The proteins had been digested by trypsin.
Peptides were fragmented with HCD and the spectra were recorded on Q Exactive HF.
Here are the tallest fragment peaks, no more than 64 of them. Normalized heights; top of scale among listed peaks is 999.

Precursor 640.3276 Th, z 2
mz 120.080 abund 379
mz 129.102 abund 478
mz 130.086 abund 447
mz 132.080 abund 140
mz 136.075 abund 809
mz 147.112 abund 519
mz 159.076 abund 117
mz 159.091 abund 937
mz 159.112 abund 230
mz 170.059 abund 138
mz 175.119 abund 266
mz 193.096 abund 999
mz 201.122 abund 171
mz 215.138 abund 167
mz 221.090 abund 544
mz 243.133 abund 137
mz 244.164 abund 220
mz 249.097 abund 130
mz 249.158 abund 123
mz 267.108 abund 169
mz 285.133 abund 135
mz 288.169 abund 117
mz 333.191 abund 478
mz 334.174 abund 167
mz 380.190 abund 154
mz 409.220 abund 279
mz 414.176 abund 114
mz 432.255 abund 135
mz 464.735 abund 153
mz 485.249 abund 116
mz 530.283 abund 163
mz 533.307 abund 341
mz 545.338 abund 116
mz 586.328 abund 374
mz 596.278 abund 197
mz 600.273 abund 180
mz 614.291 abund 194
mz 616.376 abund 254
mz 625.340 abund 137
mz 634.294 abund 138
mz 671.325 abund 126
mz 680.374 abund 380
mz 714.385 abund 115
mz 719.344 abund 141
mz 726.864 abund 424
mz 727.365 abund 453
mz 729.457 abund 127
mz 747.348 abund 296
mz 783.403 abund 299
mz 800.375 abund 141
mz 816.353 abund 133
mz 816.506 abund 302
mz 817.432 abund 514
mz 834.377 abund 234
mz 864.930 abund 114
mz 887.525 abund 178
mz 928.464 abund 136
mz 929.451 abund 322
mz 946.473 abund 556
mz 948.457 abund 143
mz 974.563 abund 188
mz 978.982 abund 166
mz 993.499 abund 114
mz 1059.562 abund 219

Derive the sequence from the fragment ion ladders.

The precursor is at m/z 640.3276, its charge is 2+, and its neutral mass is 1278.641 Da.

y fragments, read from the C-terminus, starting with one water and one proton (19.018):
y1 147.112: +128.094 = K
y2 333.191: +186.079 = W
y4 533.307: +200.116 = a gap consistent with L/I + S, or T + V
y5 680.374: +147.067 = F
y6 817.432: +137.058 = H
y7 946.473: +129.041 = E
y8 1059.562: +113.089 = L/I
Remaining mass between the last y ion and MH+: 220.09 = a gap consistent with G + Y

For the b series, read from the N-terminus and start from a proton (1.007):
b2 221.090: +220.083 = a gap consistent with G + Y
b3 334.174: +113.084 = L/I
b5 600.273: +266.099 = a gap consistent with E + H
b6 747.348: +147.075 = F
b7 834.377: +87.029 = S
Going from the last b ion to the whole peptide (MH+ minus water): 427.26 = an open gap

Between the cleavages of b 834.377 and y 333.191, by the precursor mass: 113.09 = L/I

Reading, N- to C-terminus: {220.083}LEHFSLWK (unresolved stretches are given as masses). L is written for L/I.

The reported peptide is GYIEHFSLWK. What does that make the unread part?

- GY: calculated 220.085, observed 220.083
Peptide mass: 1278.640 Da (calculated).

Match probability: 99%
Fragment annotation: [(147.112, "y1"), (333.191, "y2"), (533.307, "y4"), (680.374, "y5"), (817.432, "y6"), (409.220, "y6++"), (946.473, "y7"), (1059.562, "y8"), (530.283, "y8++"), (221.090, "b2"), (334.174, "b3"), (600.273, "b5"), (747.348, "b6"), (834.377, "b7"), (129.102, "y1-H2O"), (130.086, "y1-NH3"), (928.464, "y7-H2O"), (464.735, "y7-H2O++"), (929.451, "b8-H2O"), (193.096, "a2"), (719.344, "a6"), (201.122, "int SL"), (215.138, "int IE-CO"), (243.133, "int IE"), (249.097, "int EH-H2O"), (267.108, "int EH"), (285.133, "int HF"), (380.190, "int IEH"), (414.176, "int EHF"), (485.249, "int HFSL"), (120.080, "immonium F"), (136.075, "immonium Y"), (159.091, "immonium W")]